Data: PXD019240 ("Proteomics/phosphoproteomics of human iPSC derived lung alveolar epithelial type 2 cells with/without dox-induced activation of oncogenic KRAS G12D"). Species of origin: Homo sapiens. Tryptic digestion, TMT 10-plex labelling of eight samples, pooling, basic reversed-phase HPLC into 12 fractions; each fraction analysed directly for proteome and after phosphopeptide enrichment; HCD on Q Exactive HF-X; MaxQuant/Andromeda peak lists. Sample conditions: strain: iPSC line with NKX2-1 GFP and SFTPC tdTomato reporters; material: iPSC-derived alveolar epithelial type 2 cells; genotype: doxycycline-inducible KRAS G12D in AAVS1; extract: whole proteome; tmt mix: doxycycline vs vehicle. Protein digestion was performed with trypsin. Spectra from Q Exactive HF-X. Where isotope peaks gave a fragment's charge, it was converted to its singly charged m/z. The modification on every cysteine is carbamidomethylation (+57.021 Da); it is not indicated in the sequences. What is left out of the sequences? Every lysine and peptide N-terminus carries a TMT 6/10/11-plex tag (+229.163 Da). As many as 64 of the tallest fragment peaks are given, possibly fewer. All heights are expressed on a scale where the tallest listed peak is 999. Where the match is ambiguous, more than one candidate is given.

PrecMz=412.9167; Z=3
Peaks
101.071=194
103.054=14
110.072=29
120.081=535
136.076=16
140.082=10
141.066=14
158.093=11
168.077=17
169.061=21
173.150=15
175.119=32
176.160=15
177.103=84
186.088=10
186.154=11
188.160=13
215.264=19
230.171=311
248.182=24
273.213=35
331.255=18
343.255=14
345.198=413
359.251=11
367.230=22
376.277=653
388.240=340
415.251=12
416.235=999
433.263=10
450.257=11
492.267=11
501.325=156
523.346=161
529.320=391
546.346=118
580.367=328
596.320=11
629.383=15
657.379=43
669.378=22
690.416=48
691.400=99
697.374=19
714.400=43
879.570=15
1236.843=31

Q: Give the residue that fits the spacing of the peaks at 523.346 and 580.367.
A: Taking the difference yields 57.021, in agreement with glycine (G), residue mass 57.021.

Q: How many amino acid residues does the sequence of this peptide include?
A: It has 7 residues.

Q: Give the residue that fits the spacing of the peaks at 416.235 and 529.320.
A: For a gap of 113.085, the match is leucine or isoleucine (L/I), with residue mass 113.084.

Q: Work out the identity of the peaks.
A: y1+ +K 376.28, y2+ +F 523.35, y3+ +G 580.37, b1+ +D 345.20, b2+ +A 416.24, b3+ +L 529.32, b4+ +Q 657.38, b5+ +G 714.40, y1-NH3+ 359.25, y4-H2O+ 690.42, y4-NH3+ 691.40, b5-NH3+ 697.37, a2+ 388.24, a3+ 501.33, a4+ 629.38, int. QG-CO 158.09, int. QG 186.09, imm Q 101.07, imm F 120.08, intact tag 230.17

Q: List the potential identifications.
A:
  DALQGFK	0.99